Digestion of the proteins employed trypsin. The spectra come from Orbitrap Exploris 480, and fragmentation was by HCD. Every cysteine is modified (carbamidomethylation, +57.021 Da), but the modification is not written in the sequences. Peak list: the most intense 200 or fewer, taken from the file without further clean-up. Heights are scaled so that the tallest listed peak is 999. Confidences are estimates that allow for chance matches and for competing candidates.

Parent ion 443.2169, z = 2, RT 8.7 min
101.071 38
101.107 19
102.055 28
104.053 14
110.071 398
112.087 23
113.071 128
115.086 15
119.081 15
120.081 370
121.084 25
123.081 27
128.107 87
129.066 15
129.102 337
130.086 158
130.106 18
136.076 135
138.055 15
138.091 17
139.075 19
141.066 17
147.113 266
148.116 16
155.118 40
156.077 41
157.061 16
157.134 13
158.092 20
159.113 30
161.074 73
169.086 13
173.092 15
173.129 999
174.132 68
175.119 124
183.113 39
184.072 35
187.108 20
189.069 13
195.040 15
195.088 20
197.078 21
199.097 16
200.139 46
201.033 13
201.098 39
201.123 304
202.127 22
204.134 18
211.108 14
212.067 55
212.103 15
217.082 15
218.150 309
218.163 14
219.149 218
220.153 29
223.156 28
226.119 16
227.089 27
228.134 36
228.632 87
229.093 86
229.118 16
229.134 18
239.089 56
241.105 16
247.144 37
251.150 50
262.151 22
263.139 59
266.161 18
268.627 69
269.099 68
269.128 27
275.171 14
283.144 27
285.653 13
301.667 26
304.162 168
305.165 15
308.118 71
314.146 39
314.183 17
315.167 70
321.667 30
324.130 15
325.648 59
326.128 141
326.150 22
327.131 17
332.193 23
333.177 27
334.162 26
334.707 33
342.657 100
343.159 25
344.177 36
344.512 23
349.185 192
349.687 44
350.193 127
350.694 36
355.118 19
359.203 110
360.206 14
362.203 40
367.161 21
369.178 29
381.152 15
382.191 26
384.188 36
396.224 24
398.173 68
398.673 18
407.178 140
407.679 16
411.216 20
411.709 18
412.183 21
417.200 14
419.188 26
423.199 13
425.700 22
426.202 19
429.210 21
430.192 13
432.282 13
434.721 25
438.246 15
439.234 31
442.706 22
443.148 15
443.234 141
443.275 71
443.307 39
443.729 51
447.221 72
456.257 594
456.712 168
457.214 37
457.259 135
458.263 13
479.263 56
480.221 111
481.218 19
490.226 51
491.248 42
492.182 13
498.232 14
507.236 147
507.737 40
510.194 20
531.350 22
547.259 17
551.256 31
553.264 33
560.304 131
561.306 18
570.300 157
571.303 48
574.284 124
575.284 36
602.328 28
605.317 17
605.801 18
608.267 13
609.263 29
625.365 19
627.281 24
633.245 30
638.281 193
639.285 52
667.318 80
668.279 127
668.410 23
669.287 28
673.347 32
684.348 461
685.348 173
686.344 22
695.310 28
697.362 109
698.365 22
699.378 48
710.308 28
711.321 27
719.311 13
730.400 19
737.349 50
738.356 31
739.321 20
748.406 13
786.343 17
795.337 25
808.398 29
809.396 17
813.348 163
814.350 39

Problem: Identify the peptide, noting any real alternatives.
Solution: GMHLNDAK
Posterior probability: 99%

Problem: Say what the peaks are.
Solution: 147.113 y1, 218.150 y2, 333.177 y3, 447.221 y4, 560.304 y5, 697.362 y6, 349.185 y6++, 189.069 b2, 326.128 b3, 668.279 b6, 739.321 b7, 129.102 y1-H2O, 130.086 y1-NH3, 200.139 y2-H2O, 201.123 y2-NH3, 315.167 y3-H2O, 429.210 y4-H2O, 430.192 y4-NH3, 308.118 b3-H2O, 211.108 b4-H2O++, 161.074 a2, 711.321 a7, 343.159 internal-LND, 382.191 internal-MHL, 480.221 internal-HLND, 101.107 immonium K, 104.053 immonium M, 110.071 immonium H, 130.106 y1-H2O isotope, 148.116 y1 isotope, 202.127 y2-NH3 isotope, 327.131 b3 isotope, 349.687 y6++ isotope, 561.306 y5 isotope, 669.287 b6 isotope, 698.365 y6 isotope